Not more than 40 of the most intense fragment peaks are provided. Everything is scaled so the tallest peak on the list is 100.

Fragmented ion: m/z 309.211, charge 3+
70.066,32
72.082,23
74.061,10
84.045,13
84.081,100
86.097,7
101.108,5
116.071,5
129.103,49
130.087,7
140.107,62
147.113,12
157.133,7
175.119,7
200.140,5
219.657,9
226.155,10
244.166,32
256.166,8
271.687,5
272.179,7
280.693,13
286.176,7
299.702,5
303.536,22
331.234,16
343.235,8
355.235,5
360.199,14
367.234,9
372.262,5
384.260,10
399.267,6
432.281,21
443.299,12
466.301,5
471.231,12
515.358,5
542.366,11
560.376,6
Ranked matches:
1. KPKTVKPK, probability 95%
Modified residues: none; Molecular formula: C43H80N12O10; Calculated monoisotopic mass: 924.6120 Da; Matched intensity: 52%; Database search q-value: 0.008; Organism: Homo sapiens; Precursor neutral mass: 924.611 Da
Fragment annotation: 70.066 imm(P), 72.082 imm(V), 74.061 y1²⁺, 84.081 imm(K-NH3), 101.108 a1, 129.103 y1-H2O, 130.087 y1-NH3, 147.113 y1, 226.155 b2, 244.166 y2, 303.536 prec-NH3³⁺, 355.235 y3-NH3, 372.262 y3, 399.267 y7²⁺

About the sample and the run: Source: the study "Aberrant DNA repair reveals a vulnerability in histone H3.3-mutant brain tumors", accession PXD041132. Species sampled: Homo sapiens. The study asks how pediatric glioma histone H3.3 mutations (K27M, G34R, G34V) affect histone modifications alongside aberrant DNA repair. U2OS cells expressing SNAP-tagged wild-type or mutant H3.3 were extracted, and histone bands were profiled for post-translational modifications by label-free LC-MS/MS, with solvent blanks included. Recorded for this sample: strain: U2OS; material: cells (histone gel bands from total extract). Protease used: trypsin. Tandem mass spectra were obtained on Q Exactive HF by means of HCD fragmentation.